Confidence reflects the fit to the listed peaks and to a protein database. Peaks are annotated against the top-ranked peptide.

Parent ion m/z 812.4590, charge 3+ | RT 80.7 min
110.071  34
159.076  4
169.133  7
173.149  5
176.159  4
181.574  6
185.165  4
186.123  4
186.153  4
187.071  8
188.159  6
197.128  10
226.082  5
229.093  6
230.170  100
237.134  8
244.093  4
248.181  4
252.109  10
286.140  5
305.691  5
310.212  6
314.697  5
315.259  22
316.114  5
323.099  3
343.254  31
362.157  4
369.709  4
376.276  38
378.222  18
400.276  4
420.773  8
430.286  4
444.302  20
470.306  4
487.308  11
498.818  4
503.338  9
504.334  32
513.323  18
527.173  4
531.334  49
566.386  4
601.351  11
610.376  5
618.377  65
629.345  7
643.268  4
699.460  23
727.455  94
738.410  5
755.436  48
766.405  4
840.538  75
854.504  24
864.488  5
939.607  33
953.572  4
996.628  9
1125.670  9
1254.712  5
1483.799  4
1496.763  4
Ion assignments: 110.071 is immonium H, 159.076 is int(GE-CO), 169.133 is int(PV-CO), 187.071 is int(GE), 197.128 is int(PV), 226.082 is int(EN-H2O), 229.093 is int(NN), 230.170 is tag ion, 237.134 is int(VH), 244.093 is int(EN), 252.109 is int(HN), 286.140 is int(TSP), 310.212 is int(PVL), 315.259 is a1, 316.114 is int(GEE), 343.254 is b1, 369.709 is y4-NH3++, 376.276 is y1, 378.222 is y4++, 444.302 is b2, 487.308 is y2-NH3, 503.338 is a3, 504.334 is y2, 513.323 is b3-H2O, 531.334 is b3, 601.351 is y3-NH3, 610.376 is b4-H2O, 618.377 is y3, 699.460 is a5, 727.455 is b5, 738.410 is y4-NH3, 755.436 is y4, 840.538 is b6, 854.504 is y5, 939.607 is b7, 953.572 is y6, 996.628 is b8, 1125.670 is b9, 1254.712 is b10, 1496.763 is y11
Putative peptide: (tmt)-ITSPVLVGEENNVVHNQK(tmt) (99%)
Modifications: a TMT 6/10/11-plex tag on the N-terminus and a TMT 6/10/11-plex tag on K18 | Error: -1.4 ppm | Intensity explained: 89% | Protein: Rho guanine nucleotide exchange factor 12 (Arhgef12, Q8R4H2) | Protein positions: 188-205 | Species: Mus musculus

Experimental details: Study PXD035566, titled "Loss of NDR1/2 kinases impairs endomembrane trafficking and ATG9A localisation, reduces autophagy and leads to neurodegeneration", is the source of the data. The specimen is from Mus musculus. Sample details: strain: C57BL/6J background; material: hippocampus; time: postnatal day 20; extract: total proteome (phospho-enrichment flow-through), high-pH reversed-phase fraction; tmt mix: 5 control and 5 Ndr1/2 double knockout hippocampi; fraction: high-pH fraction 4. The proteins were cleaved with trypsin. Measured on Orbitrap Eclipse (HCD).